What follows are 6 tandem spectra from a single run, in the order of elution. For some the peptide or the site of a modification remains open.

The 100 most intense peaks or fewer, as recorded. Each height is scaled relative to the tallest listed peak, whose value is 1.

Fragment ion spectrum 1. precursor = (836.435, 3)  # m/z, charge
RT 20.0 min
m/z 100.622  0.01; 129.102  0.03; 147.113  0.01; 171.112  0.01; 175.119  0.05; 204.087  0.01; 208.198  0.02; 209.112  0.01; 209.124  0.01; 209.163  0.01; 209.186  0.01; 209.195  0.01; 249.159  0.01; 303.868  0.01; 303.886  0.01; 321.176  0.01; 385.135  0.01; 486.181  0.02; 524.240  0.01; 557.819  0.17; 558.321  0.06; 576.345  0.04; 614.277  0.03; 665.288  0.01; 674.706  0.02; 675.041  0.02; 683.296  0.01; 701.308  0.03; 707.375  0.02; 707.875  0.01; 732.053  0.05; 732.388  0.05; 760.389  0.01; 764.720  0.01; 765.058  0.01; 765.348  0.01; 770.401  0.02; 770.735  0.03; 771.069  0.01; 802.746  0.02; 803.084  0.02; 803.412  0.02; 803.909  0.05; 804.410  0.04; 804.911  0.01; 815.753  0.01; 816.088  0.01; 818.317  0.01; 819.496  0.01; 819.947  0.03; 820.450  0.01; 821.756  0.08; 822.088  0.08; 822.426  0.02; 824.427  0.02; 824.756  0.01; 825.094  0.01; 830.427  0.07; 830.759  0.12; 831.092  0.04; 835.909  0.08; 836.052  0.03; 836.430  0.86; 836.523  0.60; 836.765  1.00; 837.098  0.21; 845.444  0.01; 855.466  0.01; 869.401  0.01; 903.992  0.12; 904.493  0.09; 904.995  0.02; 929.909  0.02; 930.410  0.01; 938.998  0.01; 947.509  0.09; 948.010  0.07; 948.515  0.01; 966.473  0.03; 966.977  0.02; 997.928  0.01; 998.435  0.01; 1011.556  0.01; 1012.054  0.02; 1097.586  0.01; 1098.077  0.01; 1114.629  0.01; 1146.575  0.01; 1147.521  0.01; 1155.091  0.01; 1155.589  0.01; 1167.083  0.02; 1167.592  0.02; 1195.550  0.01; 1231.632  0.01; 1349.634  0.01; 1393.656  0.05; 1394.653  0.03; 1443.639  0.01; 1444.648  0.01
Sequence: TPDGN[+0.9840]KSPAPKPSDLRPGDVSSKR - 95%
Modified residues: deamidation on N5; Explained intensity: 73%; Cleavages seen: 13 of 23
Peaks accounted for: 836.765: prec(3+) iso1, 836.430: prec(3+), 837.098: prec(3+) iso2, 557.819: y10(2+), 903.992: y17(2+), 830.759: prec-NH3(3+), 904.493: y17(2+) iso1, 947.509: y18(2+), 830.427: prec-H2O(3+), 948.010: y18(2+) iso1, 558.321: y10(2+) iso1, 732.388: y21(3+) iso1, 732.053: y21(3+), 1393.656: b14, 175.119: y1, 576.345: y5, 831.092: prec-NH3(3+) iso1, 614.277: b6, 966.473: b19(2+), 819.947: y15(2+), 770.735: y22(3+) iso1, 1394.653: b14 iso1, 701.308: b7, 770.401: y22(3+), 1167.083: b23(2+), 1167.592: b23(2+) iso1, 904.995: y17(2+) iso2, 1012.054: y19(2+) iso1, 803.412: y23(3+) iso2, 966.977: b19(2+) iso1, 803.084: y23(3+) iso1, 486.181: b5, 707.375: y13(2+), 802.746: y23(3+), 820.450: y15(2+) iso1, 1011.556: y19(2+), 707.875: y13(2+) iso1, 1097.586: y21(2+), 683.296: b7-H2O, 171.112: a2, 1155.091: y22(2+), 948.515: y18(2+) iso2, 869.401: b9, 938.998: y18-NH3(2+), 845.444: y8, 1155.589: y22(2+) iso1, 855.466: y16(2+), 1114.629: y10, 385.135: int(PDGN[+0.9840]), 1146.575: y22-NH3(2+), 771.069: y22(3+) iso2

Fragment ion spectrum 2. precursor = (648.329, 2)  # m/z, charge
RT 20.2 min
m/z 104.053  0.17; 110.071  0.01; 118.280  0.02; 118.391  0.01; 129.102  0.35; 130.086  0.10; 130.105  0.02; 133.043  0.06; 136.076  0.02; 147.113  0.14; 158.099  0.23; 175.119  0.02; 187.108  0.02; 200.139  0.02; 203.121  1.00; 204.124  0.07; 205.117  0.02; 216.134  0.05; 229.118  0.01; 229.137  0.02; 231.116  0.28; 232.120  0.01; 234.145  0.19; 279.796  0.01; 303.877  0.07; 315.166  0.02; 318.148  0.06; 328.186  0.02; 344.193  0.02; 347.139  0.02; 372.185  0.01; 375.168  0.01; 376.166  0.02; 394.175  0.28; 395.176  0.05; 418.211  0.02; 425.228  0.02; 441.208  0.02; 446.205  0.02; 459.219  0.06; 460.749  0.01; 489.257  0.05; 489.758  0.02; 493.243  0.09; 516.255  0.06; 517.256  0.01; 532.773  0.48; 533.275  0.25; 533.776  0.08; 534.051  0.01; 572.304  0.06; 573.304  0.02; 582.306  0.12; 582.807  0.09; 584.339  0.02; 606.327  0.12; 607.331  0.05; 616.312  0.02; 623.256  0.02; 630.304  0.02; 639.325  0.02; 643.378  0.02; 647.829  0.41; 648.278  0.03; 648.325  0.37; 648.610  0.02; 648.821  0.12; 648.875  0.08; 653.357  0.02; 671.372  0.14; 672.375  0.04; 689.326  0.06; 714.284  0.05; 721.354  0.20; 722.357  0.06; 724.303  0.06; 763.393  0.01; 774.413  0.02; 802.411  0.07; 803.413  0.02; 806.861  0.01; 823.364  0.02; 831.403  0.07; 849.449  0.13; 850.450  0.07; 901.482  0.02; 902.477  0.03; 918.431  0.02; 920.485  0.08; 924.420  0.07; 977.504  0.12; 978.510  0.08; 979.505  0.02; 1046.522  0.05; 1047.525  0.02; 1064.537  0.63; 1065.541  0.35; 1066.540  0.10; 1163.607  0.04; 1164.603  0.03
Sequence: MVSGAKDLVC[+57.0215]SK as its M+1 isotope - 99%
Modified residues: carbamidomethylation on C10; Explained intensity: 84%; Cleavages seen: 11 of 11
Peaks accounted for: 203.121: a2, 1064.537: y10, 532.773: y10(2+), 647.829: prec(2+), 648.325: prec(2+) iso1, 1065.541: y10 iso1, 129.102: y1-H2O, 231.116: b2, 394.175: y3, 533.275: y10(2+) iso1, 721.354: y6, 234.145: y2, 104.053: imm(M), 147.113: y1, 849.449: y7, 582.306: y11(2+), 648.821: prec(2+) iso2, 606.327: y5, 977.504: y9, 130.086: y1-NH3, 1066.540: y10 iso2, 582.807: y11(2+) iso1, 493.243: y4, 978.510: y9 iso1, 533.776: y10(2+) iso2, 920.485: y8, 850.450: y7 iso1, 204.124: a2 iso1, 802.411: b8, 133.043: imm(C(cam)), 689.326: b7, 318.148: b3, 722.357: y6 iso1, 489.257: y9(2+), 1046.522: y10-H2O, 395.176: y3 iso1, 607.331: y5 iso1, 216.134: y2-H2O, 1163.607: y11, 902.477: y8-H2O, 1164.603: y11 iso1, 1047.525: y10-H2O iso1, 315.166: int(AKD), 803.413: b8 iso1, 425.228: y7(2+), 979.505: y9 iso2, 200.139: int(AK), 489.758: y9(2+) iso1, 418.211: a5, 446.205: b5, 130.105: y1-H2O iso1, 187.108: int(VS), 901.482: b9, 328.186: int(DLV), 376.166: y3-H2O, 347.139: int(VC[+57.0215]S), 774.413: a8, 344.193: int(SGAK), 232.120: b2 iso1, 372.185: int(GAKD), 460.749: y8(2+), 229.118: int(DL), 375.168: b4

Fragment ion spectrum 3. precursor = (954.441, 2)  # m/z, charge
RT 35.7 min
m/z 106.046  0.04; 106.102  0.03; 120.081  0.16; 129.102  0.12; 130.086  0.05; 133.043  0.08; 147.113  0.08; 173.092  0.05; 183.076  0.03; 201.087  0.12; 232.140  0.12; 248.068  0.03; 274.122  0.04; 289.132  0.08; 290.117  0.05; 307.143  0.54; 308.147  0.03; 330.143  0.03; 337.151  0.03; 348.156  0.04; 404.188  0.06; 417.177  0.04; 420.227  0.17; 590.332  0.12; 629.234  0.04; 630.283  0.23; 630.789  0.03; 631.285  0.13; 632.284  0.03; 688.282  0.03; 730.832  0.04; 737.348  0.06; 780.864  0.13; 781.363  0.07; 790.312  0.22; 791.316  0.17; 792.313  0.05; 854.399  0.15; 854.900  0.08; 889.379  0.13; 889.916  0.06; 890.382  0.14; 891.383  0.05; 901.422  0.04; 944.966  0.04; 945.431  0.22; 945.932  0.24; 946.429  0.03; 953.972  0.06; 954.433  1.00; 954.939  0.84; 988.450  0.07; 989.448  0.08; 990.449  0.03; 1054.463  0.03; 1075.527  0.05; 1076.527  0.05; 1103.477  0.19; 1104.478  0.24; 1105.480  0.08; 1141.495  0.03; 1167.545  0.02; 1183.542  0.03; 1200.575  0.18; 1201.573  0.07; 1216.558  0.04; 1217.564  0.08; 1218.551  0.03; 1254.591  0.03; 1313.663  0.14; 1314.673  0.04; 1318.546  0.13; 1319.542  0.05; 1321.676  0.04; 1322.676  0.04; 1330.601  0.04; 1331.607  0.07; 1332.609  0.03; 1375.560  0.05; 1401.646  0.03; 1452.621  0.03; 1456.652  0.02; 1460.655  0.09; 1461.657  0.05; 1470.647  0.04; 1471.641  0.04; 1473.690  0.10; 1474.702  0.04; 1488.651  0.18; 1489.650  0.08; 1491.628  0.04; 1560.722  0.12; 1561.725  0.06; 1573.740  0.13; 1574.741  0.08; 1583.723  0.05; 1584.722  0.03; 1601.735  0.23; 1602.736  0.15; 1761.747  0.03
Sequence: EAFSC[+57.0215]ID[-18.0106]QNRDGIIC[+57.0215]K - 55%; or EAFSC[+57.0215]IDQNRD[-18.0106]GIIC[+57.0215]K - 30%
The peaks do not settle the modification site.
Peaks accounted for for the leading candidate: 954.433: prec(2+), 954.939: prec(2+) iso1, 307.143: y2, 945.932: prec-H2O(2+) iso1, 1601.735: b14, 945.431: prec-H2O(2+), 1200.575: y10, 1488.651: b13, 420.227: y3, 120.081: imm(F), 854.399: y14(2+), 1602.736: b14 iso1, 1313.663: y11, 1573.740: a14, 1318.546: b11, 780.864: y13(2+), 1560.722: y13, 201.087: b2, 129.102: y1-H2O, 590.332: y5, 1473.690: y12, 1460.655: a13, 289.132: y2-H2O, 854.900: y14(2+) iso1, 1489.650: b13 iso1, 147.113: y1, 1574.741: a14 iso1, 133.043: imm(C(cam)), 1201.573: y10 iso1, 781.363: y13(2+) iso1, 1561.725: y13 iso1, 889.916: y15(2+), 737.348: y12(2+), 1583.723: b14-H2O, 173.092: a2, 1319.542: b11 iso1, 1375.560: b12, 1461.657: a13 iso1, 130.086: y1-NH3, 290.117: y2-NH3, 1470.647: b13-H2O, 1474.702: y12 iso1, 1314.673: y11 iso1, 274.122: int(C[+57.0215]I), 348.156: b3, 1471.641: b13-H2O iso1, 417.177: b4-H2O, 1584.722: b14-H2O iso1, 308.147: y2 iso1, 946.429: prec-H2O(2+) iso2, 1183.542: y10-NH3, 183.076: b2-H2O, 330.143: b3-H2O, 688.282: b12(2+), 248.068: int(SC[+57.0215]), 1456.652: y12-NH3

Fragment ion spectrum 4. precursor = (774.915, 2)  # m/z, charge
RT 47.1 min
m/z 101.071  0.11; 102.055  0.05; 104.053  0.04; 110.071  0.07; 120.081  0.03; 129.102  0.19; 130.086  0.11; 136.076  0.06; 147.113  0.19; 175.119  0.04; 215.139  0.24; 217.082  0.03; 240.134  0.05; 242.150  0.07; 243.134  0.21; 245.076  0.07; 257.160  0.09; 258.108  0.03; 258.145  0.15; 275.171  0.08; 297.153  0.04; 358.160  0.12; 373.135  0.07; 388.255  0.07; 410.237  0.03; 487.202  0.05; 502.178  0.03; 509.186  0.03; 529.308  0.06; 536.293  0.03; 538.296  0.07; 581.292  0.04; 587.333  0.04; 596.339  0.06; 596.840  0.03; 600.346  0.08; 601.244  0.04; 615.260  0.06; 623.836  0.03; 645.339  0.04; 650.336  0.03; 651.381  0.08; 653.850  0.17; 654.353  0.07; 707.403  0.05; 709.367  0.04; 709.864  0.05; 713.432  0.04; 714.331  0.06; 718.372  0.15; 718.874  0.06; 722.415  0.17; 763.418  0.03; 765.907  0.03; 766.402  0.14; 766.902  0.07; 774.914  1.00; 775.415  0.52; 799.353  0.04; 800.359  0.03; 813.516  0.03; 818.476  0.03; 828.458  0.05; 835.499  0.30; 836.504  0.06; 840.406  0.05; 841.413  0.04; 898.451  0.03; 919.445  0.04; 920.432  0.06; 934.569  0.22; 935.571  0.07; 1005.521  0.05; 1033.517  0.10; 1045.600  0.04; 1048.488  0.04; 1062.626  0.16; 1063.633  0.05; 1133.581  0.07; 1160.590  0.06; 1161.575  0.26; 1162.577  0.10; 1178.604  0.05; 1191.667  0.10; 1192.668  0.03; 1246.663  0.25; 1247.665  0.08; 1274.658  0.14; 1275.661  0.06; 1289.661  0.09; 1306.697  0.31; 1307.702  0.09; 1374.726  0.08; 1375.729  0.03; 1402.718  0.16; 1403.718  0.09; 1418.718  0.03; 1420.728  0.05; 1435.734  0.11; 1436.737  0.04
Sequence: unknown

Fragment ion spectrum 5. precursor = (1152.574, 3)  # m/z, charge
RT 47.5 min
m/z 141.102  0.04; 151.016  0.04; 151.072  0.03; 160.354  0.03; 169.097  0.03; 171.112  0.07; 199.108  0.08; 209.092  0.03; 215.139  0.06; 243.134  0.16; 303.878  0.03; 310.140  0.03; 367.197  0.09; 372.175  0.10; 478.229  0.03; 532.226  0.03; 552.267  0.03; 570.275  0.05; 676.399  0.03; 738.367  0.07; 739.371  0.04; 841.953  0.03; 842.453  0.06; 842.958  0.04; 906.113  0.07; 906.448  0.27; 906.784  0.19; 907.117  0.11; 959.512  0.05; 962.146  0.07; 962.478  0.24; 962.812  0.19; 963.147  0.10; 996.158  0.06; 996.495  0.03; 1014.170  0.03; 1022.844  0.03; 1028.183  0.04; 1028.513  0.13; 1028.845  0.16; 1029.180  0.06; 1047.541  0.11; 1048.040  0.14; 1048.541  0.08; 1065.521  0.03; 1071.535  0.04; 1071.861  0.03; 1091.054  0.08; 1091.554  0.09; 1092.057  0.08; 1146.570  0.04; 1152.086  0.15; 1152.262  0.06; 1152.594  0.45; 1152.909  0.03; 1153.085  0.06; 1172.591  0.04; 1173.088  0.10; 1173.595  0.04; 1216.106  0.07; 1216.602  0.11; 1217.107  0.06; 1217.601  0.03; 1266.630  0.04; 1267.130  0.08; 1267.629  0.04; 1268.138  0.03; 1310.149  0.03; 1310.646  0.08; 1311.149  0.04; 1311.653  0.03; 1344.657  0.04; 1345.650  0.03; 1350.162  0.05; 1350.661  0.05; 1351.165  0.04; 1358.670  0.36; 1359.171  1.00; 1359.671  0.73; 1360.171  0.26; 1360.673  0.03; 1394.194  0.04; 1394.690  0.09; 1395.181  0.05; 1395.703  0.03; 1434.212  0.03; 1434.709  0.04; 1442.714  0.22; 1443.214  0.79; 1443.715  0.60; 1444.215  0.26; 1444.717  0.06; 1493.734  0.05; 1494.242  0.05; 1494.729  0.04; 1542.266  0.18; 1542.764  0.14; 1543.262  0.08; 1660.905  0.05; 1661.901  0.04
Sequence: LEEPTPAPSTSYSPQADSLRTPSTEAAHIMLR as its M+2 isotope - 90%
Modified residues: none; Explained intensity: 66%; Cleavages seen: 12 of 31
Peaks accounted for: 1359.171: y25(2+) iso1, 1443.214: y27(2+) iso1, 1359.671: y25(2+) iso2, 1443.715: y27(2+) iso2, 1358.670: y25(2+), 1360.171: y25(2+) iso3, 1444.215: y27(2+) iso3, 1442.714: y27(2+), 243.134: b2, 1028.845: y29(3+) iso2, 1048.040: y19(2+) iso1, 1028.513: y29(3+) iso1, 1216.602: y22(2+) iso1, 1047.541: y19(2+), 372.175: b3, 1173.088: y21(2+) iso1, 1394.690: y26(2+) iso1, 1091.554: y20(2+) iso1, 367.197: int(PTPA), 1310.646: y24(2+) iso1, 1092.057: y20(2+) iso2, 1091.054: y20(2+), 1267.130: y23(2+) iso1, 1048.541: y19(2+) iso2, 1216.106: y22(2+), 738.367: b7, 1217.107: y22(2+) iso2, 215.139: a2, 1029.180: y29(3+) iso3, 842.453: y15(2+) iso1, 1350.661: y25-NH3(2+) iso1, 1350.162: y25-NH3(2+), 570.275: b5, 1395.181: y26(2+) iso2, 1266.630: y23(2+), 1267.629: y23(2+) iso2, 1434.709: y27-NH3(2+) iso1, 739.371: b7 iso1, 1351.165: y25-NH3(2+) iso2, 1173.595: y21(2+) iso2, 1311.149: y24(2+) iso2, 1172.591: y21(2+), 1028.183: y29(3+), 1394.194: y26(2+), 842.958: y15(2+) iso2, 552.267: b5-H2O, 841.953: y15(2+), 1434.212: y27-NH3(2+), 1311.653: y24(2+) iso3, 1268.138: y23(2+) iso3, 1310.149: y24(2+), 1217.601: y22(2+) iso3

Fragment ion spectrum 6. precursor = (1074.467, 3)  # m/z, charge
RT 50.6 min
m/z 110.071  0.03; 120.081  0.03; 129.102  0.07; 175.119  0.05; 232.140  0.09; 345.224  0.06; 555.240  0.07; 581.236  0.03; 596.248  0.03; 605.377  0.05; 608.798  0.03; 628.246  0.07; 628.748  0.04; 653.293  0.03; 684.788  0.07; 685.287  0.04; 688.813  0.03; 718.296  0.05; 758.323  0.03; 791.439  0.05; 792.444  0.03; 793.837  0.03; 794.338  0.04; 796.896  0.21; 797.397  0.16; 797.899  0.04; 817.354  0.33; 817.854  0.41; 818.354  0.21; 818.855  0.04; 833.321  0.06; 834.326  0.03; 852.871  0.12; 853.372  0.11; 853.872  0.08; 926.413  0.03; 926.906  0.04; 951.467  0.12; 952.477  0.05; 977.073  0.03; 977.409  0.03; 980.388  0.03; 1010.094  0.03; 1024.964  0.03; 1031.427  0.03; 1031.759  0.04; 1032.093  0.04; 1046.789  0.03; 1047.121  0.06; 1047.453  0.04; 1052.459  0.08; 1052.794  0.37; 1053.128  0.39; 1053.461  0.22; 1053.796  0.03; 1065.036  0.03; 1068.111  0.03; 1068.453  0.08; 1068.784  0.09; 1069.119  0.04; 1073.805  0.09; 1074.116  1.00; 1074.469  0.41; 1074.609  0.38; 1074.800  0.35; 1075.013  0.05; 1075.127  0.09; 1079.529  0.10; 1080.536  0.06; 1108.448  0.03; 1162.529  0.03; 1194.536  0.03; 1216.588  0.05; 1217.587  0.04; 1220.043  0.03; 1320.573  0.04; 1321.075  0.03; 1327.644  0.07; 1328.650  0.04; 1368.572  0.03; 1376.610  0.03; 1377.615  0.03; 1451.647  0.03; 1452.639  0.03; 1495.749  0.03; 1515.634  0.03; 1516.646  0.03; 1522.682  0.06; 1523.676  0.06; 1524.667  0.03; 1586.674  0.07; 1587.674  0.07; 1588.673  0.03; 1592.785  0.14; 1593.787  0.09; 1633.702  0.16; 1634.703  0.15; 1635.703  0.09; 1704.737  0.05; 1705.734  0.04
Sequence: KYC[+57.0215]EHDFQM[+15.9949]LFAPC[+57.0215]C[+57.0215]HQC[+57.0215]GEFIIGR as its M+2 isotope - 99%
Modified residues: carbamidomethylation on C3, oxidation on M9, carbamidomethylation on C14, carbamidomethylation on C15 and carbamidomethylation on C18; Explained intensity: 56%; Cleavages seen: 18 of 24
Peaks accounted for: 817.854: y13(2+) iso1, 1053.128: prec-CH4SO(3+) iso2, 1052.794: prec-CH4SO(3+) iso1, 817.354: y13(2+), 1053.461: prec-CH4SO(3+) iso3, 818.354: y13(2+) iso2, 1633.702: y13, 1634.703: y13 iso1, 951.467: y8, 852.871: y14(2+), 853.372: y14(2+) iso1, 1079.529: y9, 232.140: y2, 1635.703: y13 iso2, 1068.784: prec-NH3(3+) iso2, 1052.459: prec-CH4SO(3+), 1068.453: prec-NH3(3+) iso1, 853.872: y14(2+) iso2, 628.246: b9(2+), 684.788: b10(2+), 1587.674: b12 iso1, 1586.674: b12, 345.224: y3, 1523.676: b12-CH4SO iso1, 833.321: b6, 1080.536: y9 iso1, 1522.682: b12-CH4SO, 952.477: y8 iso1, 605.377: y5, 1216.588: y10, 791.439: y7, 175.119: y1, 718.296: b5, 1704.737: y14, 628.748: b9(2+) iso1, 1217.587: y10 iso1, 818.855: y13(2+) iso3, 1705.734: y14 iso1, 1069.119: prec-NH3(3+) iso3, 685.287: b10(2+) iso1, 794.338: b12(2+) iso1, 980.388: b7, 1108.448: b8, 1376.610: y11, 1451.647: b11-CH4SO, 793.837: b12(2+), 608.798: y10(2+), 1588.673: b12 iso2, 834.326: b6 iso1, 1515.634: b11, 1452.639: b11-CH4SO iso1, 110.071: imm(H), 1368.572: b10, 1524.667: b12-CH4SO iso2, 758.323: b11(2+), 1377.615: y11 iso1, 1068.111: prec-NH3(3+), 120.081: imm(F), 581.236: b4, 1516.646: b11 iso1, 792.444: y7 iso1, 926.413: y15(2+), 688.813: y11(2+)

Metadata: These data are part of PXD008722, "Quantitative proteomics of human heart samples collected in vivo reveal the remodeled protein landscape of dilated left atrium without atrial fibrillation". The sample was sourced from Homo sapiens. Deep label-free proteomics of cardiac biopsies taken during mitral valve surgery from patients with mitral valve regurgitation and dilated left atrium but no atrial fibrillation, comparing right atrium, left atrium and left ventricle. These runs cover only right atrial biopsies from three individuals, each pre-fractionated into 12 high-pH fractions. The sample: material: right atrium biopsy; clinical group: mitral valve regurgitation; fraction: 4. Protein cleavage by trypsin. Recorded with HCD fragmentation (instrument: Q Exactive).